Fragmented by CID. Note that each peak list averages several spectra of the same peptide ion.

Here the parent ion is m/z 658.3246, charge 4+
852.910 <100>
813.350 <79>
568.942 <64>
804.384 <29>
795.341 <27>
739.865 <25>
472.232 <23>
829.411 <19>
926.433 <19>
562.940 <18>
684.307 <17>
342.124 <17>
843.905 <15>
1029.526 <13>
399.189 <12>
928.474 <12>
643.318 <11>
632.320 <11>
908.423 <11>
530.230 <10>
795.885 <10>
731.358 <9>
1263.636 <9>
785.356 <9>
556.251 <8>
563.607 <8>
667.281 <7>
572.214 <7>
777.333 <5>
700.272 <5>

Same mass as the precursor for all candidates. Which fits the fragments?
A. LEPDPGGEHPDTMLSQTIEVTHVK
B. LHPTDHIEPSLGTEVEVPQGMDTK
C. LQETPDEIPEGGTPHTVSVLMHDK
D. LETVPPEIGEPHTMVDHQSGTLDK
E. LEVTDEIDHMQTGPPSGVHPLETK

Candidate C: LQETPDEIPEGGTPHTVSVLMHDK.

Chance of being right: 99%
Explained peaks: 342.124 [internal PDE] | 399.189 [y3] | 472.232 [b4] | 530.230 [y4] | 568.942 [y16^3+] | 632.320 [y11^2+] | 643.318 [y5] | 667.281 [b6-NH3] | 684.307 [b6] | 739.865 [y14^2+] | 785.356 [a7] | 795.341 [b7-H2O] | 804.384 [y15^2+] | 813.350 [b7] | 829.411 [y7] | 843.905 [y16-H2O^2+] | 852.910 [y16^2+] | 908.423 [b8-H2O] | 926.433 [b8] | 928.474 [y8] | 1029.526 [y9] | 1263.636 [y11]